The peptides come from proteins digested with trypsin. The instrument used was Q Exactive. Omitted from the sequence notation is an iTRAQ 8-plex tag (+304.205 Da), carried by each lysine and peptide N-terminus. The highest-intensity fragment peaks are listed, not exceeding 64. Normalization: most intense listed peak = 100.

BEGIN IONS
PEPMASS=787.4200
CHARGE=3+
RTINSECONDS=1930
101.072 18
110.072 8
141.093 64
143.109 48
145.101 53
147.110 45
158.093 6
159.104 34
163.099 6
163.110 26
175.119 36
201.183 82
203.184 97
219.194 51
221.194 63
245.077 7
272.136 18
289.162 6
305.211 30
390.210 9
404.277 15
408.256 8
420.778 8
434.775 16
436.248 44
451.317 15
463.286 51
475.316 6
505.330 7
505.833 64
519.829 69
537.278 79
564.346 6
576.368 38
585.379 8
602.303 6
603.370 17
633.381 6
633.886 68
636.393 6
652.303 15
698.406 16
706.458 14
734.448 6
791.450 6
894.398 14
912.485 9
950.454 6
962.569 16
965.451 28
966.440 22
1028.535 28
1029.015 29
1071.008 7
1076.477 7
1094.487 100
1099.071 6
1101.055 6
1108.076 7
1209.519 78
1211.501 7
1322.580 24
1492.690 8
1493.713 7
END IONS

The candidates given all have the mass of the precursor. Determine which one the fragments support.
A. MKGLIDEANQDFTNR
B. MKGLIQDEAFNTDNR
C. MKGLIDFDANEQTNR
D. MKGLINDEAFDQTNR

Answer: A
Matched b and y ions by option: 19 for A, 11 for B, 13 for C and 11 for D.

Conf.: 0.99
Fragment assignments: 101.072 is imm Q, 158.093 is y_1-17, 175.119 is y_1, 245.077 is int DE, 272.136 is y_2-17, 289.162 is y_2, 305.211 is cleaved tag, 390.210 is y_3, 408.256 is a_1, 434.775 is b_2^2, 436.248 is b_1, 463.286 is b_3^2, 519.829 is b_4^2, 537.278 is y_4, 576.368 is b_5^2, 633.886 is b_6^2, 652.303 is y_5, 698.406 is b_7^2, 894.398 is y_7, 912.485 is b_11^2, 965.451 is y_8, 1076.477 is y_9-18, 1094.487 is y_9, 1209.519 is y_10, 1322.580 is y_11, 1492.690 is y_13